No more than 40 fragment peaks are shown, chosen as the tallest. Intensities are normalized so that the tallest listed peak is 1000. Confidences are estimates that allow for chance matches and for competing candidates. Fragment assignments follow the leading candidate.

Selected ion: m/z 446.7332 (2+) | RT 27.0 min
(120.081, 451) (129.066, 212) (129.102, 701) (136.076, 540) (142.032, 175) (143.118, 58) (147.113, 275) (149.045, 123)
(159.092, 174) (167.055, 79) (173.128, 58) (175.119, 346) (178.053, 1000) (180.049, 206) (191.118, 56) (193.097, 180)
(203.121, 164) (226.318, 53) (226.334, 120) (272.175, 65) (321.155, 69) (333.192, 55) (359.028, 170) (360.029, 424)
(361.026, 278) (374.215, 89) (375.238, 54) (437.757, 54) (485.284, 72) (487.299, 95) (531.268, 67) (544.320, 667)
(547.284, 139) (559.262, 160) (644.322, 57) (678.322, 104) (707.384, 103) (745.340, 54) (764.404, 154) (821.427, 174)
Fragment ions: y1+ +R (175.119) | y3+ +QA (374.215) | y4+ +L (487.299) | y5+ +G (544.320) | y6+ +Y (707.384) | y7+ +G (764.404) | y8+ +G (821.427) | b2+ +AG (129.066) | immonium Y (136.076)
Rank 1: AGGYGLQAR
How sure: very strong, 99%
Monoisotopic mass: 891.4563 Da
Precursor mass error: -4.9 ppm
Backbone bonds with an ion: 7 of 8
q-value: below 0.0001
Protein match: Acetylserotonin O-methyltransferase-like (Asmtl, A0A8I6AKB0)
Taxon: Rattus norvegicus
Order taken from the database: Q7-A8

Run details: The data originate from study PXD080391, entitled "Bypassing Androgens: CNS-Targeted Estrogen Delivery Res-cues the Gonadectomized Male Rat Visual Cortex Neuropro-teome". Sample source (organism): Rattus norvegicus. Experimental condition: strain: Brown Norway; material: visual cortex; treatment: orchiectomy. Digestion was done with trypsin. Measurements were performed with Orbitrap Exploris 480 as the instrument.